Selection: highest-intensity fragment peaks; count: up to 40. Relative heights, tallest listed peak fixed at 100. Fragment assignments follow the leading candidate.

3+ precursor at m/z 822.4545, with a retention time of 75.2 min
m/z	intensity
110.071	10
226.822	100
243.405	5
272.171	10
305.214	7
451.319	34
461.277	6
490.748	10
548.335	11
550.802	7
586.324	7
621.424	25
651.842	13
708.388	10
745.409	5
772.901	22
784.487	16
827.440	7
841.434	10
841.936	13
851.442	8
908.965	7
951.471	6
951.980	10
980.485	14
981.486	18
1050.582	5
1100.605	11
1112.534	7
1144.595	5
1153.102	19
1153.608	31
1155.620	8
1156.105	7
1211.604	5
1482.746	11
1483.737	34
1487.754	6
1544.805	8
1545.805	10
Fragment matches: 110.071 (immonium H); 305.214 (tag ion); 451.319 (y_1); 461.277 (y_5++); 550.802 (b_7++); 586.324 (b_8++); 621.424 (y_3); 651.842 (b_9++); 708.388 (b_10++); 772.901 (b_11++); 784.487 (y_4); 841.434 (b_12++); 841.936 (b_12++ isotope); 951.471 (b_14++); 951.980 (b_14++ isotope); 1050.582 (y_6); 1100.605 (b_7); 1544.805 (b_11); 1545.805 (b_11 isotope)
Best hit: (tmtpro)-GREPQLDAMLEHYGIK(tmtpro)
Chance of being right: 0.99
Modified residues: a TMTpro tag on the N-terminus and a TMTpro tag on K16
Chemical formula: C97[13C]14H179N25[15N]4O31S
Calculated monoisotopic mass: 2464.3394 Da
Error: +0.9 ppm
Share of listed intensity explained: 41%
Bond coverage: 9 of 15
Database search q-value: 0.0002
Measured neutral mass: 2464.342 Da
Stretches of unproven order: G1-D7

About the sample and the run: Cleavage enzyme: trypsin. Tandem mass spectra were obtained on Orbitrap Fusion Lumos.